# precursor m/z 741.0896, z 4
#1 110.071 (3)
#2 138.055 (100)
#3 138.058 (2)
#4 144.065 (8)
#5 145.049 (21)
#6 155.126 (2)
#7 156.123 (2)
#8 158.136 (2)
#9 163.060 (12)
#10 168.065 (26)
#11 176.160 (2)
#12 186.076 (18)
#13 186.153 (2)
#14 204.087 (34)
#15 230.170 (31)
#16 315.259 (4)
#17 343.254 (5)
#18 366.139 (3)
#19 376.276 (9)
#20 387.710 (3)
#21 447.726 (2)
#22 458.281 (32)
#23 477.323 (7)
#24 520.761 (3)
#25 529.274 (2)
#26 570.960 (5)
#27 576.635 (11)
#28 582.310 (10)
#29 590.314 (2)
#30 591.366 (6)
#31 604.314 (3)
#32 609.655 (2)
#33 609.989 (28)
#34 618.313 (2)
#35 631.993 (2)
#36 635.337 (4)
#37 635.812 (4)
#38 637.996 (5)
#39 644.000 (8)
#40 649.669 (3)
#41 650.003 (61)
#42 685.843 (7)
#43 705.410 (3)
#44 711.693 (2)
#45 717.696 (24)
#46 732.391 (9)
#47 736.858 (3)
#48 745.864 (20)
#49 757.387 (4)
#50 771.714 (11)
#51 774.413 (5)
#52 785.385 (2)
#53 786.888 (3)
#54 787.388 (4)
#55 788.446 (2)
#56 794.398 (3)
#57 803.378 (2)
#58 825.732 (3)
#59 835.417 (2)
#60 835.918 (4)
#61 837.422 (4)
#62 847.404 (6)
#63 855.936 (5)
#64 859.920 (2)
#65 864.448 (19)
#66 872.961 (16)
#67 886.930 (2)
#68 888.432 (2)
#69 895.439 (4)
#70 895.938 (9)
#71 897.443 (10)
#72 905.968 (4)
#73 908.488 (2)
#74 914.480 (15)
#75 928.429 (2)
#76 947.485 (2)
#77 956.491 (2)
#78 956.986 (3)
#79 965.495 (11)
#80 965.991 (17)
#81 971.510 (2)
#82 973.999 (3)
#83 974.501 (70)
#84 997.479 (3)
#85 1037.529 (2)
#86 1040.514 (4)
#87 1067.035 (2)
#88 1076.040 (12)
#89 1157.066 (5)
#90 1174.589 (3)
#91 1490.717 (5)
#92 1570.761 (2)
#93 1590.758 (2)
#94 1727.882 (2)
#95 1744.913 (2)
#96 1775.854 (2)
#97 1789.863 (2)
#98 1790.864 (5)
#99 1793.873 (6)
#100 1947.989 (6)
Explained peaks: {"110.071": "Imm-H", "138.055": "HexNAc fragment", "144.065": "HexNAc fragment", "168.065": "HexNAc-2H2O", "186.076": "HexNAc-H2O", "204.087": "HexNAc", "230.170": "intact tag", "315.259": "a1", "343.254": "b1", "366.139": "HexHexNAc", "376.276": "y1", "387.710": "b4++", "447.726": "b5-NH3++", "458.281": "b2", "477.323": "y2", "520.761": "b6++", "582.310": "Y0+++", "590.314": "a3", "591.366": "y3", "618.313": "b3", "635.812": "y8-NH3++", "650.003": "Y1+++", "705.410": "y4", "717.696": "Y2+++", "757.387": "b4-NH3", "771.714": "Y3+++", "774.413": "b4", "825.732": "Y4+++", "872.961": "Y0++", "971.510": "y6", "974.501": "Y1++", "1040.514": "b6", "1076.040": "Y2++", "1157.066": "Y3++", "1744.913": "Y0", "1947.989": "Y1"}
Match: [+229.1629]-LDC[+57.0215]RHEN[+1216.4229]NTK[+229.1629] - fairly confident
Molecular formula: C112[13C]8H199N23[15N]2O58S | Precursor error: -0.9 ppm | Explained intensity: 61% | Backbone bonds with an ion: 8 of 9 | Organism: Mus musculus | Observed mass: 2960.329 Da

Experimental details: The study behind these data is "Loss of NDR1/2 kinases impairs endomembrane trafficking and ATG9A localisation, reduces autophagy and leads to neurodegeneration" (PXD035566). Organism: Mus musculus. Recorded for this sample: strain: C57BL/6J background; material: hippocampus; time: postnatal day 20; extract: total proteome (phospho-enrichment flow-through), high-pH reversed-phase fraction; tmt mix: 5 control and 5 Ndr1/2 double knockout hippocampi; fraction: high-pH fraction 4. Protease: trypsin. The instrument was Orbitrap Eclipse, and the fragmentation method was HCD.